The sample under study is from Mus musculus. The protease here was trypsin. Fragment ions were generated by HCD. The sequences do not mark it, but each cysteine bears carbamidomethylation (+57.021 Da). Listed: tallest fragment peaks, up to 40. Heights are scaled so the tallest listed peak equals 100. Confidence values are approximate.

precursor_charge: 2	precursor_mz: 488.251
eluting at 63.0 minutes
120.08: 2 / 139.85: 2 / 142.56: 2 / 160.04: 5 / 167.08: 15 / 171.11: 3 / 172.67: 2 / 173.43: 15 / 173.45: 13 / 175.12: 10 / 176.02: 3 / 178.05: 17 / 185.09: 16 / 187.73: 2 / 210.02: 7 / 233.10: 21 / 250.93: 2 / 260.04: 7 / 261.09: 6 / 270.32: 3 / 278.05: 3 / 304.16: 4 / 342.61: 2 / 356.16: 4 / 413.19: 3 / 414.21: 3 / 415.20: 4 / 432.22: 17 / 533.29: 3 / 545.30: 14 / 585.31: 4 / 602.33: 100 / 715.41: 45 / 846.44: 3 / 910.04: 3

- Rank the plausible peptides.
  EMIGLQER 0.99

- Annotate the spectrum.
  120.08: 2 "none" / 139.85: 2 "none" / 142.56: 2 "none" / 160.04: 5 "none" / 167.08: 15 "none" / 171.11: 3 "int IG" / 172.67: 2 "none" / 173.43: 15 "none" / 173.45: 13 "none" / 175.12: 10 "y1" / 176.02: 3 "none" / 178.05: 17 "none" / 185.09: 16 "none" / 187.73: 2 "none" / 210.02: 7 "none" / 233.10: 21 "a2" / 250.93: 2 "none" / 260.04: 7 "none" / 261.09: 6 "b2" / 270.32: 3 "none" / 278.05: 3 "none" / 304.16: 4 "y2" / 342.61: 2 "none" / 356.16: 4 "b3-H2O" / 413.19: 3 "b4-H2O" / 414.21: 3 "y3-H2O" / 415.20: 4 "y3-NH3" / 432.22: 17 "y3" / 533.29: 3 "none" / 545.30: 14 "y4" / 585.31: 4 "none" / 602.33: 100 "y5" / 715.41: 45 "y6" / 846.44: 3 "y7" / 910.04: 3 "none"